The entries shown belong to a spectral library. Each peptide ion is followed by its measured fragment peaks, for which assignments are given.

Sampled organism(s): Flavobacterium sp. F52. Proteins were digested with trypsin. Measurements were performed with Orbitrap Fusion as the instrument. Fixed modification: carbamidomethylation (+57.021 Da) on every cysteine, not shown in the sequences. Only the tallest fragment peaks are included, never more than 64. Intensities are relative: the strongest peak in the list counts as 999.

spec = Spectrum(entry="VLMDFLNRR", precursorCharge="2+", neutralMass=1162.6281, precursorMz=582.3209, mz_values=[353.2108,934.4547,803.4131,532.7856,688.3872,476.2434,541.3189,820.4409,951.4820,573.8093,428.2357,1047.5377,705.4128,1007.5323,909.4613,777.3694,778.4181,445.2622,459.2265,558.3441,561.8111,891.4441,795.3792,760.4079,549.3157,573.3146,410.7290,360.1579,411.2191,467.7310,949.5505,531.3034,664.3408,908.4640,989.5242,507.2312,564.8040,524.2743,606.2953,561.3089,559.3572,1064.5626,948.5412,646.3297,394.1429,344.2039,560.3154,933.4773,578.3010,402.2047,479.2321,785.4036,645.3824,663.3914,802.4239,890.4517,761.4020,213.1618,455.2427,331.2217,991.5334,786.3829,556.2866,344.7001], intensity_values=[999,855,683,657,415,357,332,328,328,322,298,256,235,233,181,149,134,112,112,112,110,102,102,99,99,96,95,90,87,87,82,74,74,72,72,70,63,62,61,60,58,57,54,52,51,50,46,46,44,42,41,38,36,35,34,34,34,32,32,31,30,30,29,29], assignment=["y(5)++","y(7)-NH3+","y(6)-NH3+","y(8)++","y(5)-NH3+","y(7)++","y(4)-NH3+","y(6)+","y(7)+","precursor-NH3++","y(3)-NH3+","y(8)-NH3+","y(5)+","","","","","y(3)+","b(4)+","y(4)+","","","","","","precursor-H2O++","y(6)++","int. LMD","","y(7)-NH3++","","int. FLNR","","","b(8)+","","","y(8)-NH3++","b(5)+","","","y(8)+","","","int. MDF","b(3)+","","y(7)-H2O+","a(5)+","y(6)-NH3++","","","","","y(6)-H2O+","","","b(2)+","","y(2)+","","","","y(5)-NH3++"])
Estimated confidence: very strong, 99%

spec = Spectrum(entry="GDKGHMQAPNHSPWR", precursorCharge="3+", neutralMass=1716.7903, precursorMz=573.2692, mz_values=[567.5951,545.2800,515.9197,458.2487,893.4346,709.3273,567.2649,612.2885,682.3416,680.8179,447.2216,752.3903,825.3638,547.2769,377.6698,626.2694,796.3862,653.3239,587.2648,561.5862,630.7772,510.2465,482.7421,467.2341,702.8608,495.2326,700.8110,751.8856,554.5962,550.2719,369.1572,538.2634,454.2197,546.7669,1036.4585,964.4730,283.1400,578.7498,700.3272,341.6704,526.2344,559.2546,622.7679,702.3503,564.7547,441.2271,531.2404,301.1543,332.6684,413.1898,594.7707,340.1633,568.6053,517.2499,558.2558,895.4890,772.8445,500.2355,510.9157,538.7577,509.9172,548.5953,479.2202,672.8048], intensity_values=[999,857,779,739,567,524,485,465,436,401,370,361,347,270,268,267,265,263,240,235,220,215,203,190,180,175,166,152,150,137,126,119,110,110,110,106,101,101,101,100,99,98,98,98,95,93,93,92,91,91,89,88,87,86,84,82,80,79,78,77,75,75,74,73], assignment=["precursor-NH3+++","y(4)+","y(13)+++","y(3)+","y(7)+","y(12)++","precursor-H2O+++","y(10)++","y(5)+","y(11)++","y(7)++","","b(8)+","","b(7)++","b(6)+","y(6)+","","b(11)++","","b(12)++","","y(8)++","a(5)+","","b(5)+","y(12)-NH3++","","","","b(7)-NH3++","y(9)-NH3++","int. KGHM","y(9)++","b(10)+","y(8)+","b(3)-H2O+","b(11)-NH3++","y(12)-H2O++","y(5)++","","","","","","y(3)-NH3+","","b(3)+","y(5)-H2O++","b(8)++","","b(4)-H2O+","","","","","","","","","","","",""])
Estimated confidence: very strong, 99%

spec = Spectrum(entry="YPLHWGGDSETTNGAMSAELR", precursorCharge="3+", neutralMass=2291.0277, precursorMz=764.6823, mz_values=[706.3531,834.4086,759.0130,575.3139,948.4548,758.6753,571.7511,777.3899,729.8162,623.2758,613.2693,663.7896,753.0041,622.2701,766.3703,836.4131,793.8503,720.8094,766.8921,655.2806,758.3202,654.7822,608.2670,488.2834,749.8204,785.3305,557.7471,575.7790,713.3003,562.7408,766.3258,650.7896,876.9526,712.3055,794.8362,608.2416,752.6796,1143.4888,960.4140,616.3123,1050.4978,903.3609,1049.4918,771.3279,354.6873,772.3884,417.2440,507.2250,780.3445,760.5936,209.1409,744.0045,889.9034,563.7608,878.4311,650.3005,716.3368,803.1326,1033.9805,520.2013,617.2890,639.2610,1142.4916,558.2556], intensity_values=[999,984,829,550,457,344,330,319,305,290,271,271,219,216,216,206,198,195,182,176,173,172,156,151,150,134,128,126,118,117,117,100,99,96,95,93,92,92,91,90,90,88,87,86,85,83,80,80,80,79,78,78,78,77,75,74,72,72,72,71,71,70,70,69], assignment=["y(6)+","y(8)+","precursor-NH3+++","y(5)+","y(9)+","precursor-H2O+++","b(10)++","y(7)+","b(13)++","","b(11)-H2O++","b(12)-H2O++","","b(11)++","","","b(15)++","b(13)-H2O++","","","b(14)++","","","y(4)+","b(14)-NH3++","b(15)-NH3++","","y(11)++","","b(10)-H2O++","","","","","","","","b(10)+ 13C","","","y(10)+ 13C","","y(10)+","","","","y(3)+","b(9)++","","","","","","","","","","","","","","","b(10)+",""])
Estimated confidence: very strong, 99%